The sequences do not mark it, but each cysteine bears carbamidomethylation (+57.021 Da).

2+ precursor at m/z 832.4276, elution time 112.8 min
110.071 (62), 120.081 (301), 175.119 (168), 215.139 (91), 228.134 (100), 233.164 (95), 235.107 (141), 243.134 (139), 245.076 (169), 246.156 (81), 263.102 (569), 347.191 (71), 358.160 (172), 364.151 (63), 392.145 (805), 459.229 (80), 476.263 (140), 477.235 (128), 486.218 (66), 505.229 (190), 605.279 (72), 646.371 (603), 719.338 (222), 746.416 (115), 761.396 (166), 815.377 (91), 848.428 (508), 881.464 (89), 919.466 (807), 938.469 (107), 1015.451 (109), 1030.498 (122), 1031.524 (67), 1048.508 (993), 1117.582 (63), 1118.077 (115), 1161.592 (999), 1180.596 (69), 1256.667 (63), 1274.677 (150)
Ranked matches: {"LPCLEISQSVTGFGR": "60%", "LENELRSTKSEMAR": "15%", "anything else": "25%"}
Neutral mass: 1662.841 Da
Fragment ions for the leading candidate: immonium F (120.081), y_1 (175.119), y_9 (938.469), y_11 (1180.596)
Likely interfering peptide: FDEILEASDGIMVAR, charge 2, m/z 833.41; its peaks: y_2 (246.156), b_2 (263.102), b_3 (392.145), y_4 (476.263), b_4 (505.229), y_6 (646.371), y_7 (761.396), y_8 (848.428), y_9 (919.466), y_10 (1048.508), y_11 (1161.592), y_12 (1274.677)

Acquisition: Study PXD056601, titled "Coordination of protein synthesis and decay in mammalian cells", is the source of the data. The biological source of the sample is Mus musculus. The protease used was trypsin. Recorded with HCD fragmentation (instrument: Orbitrap Exploris 480).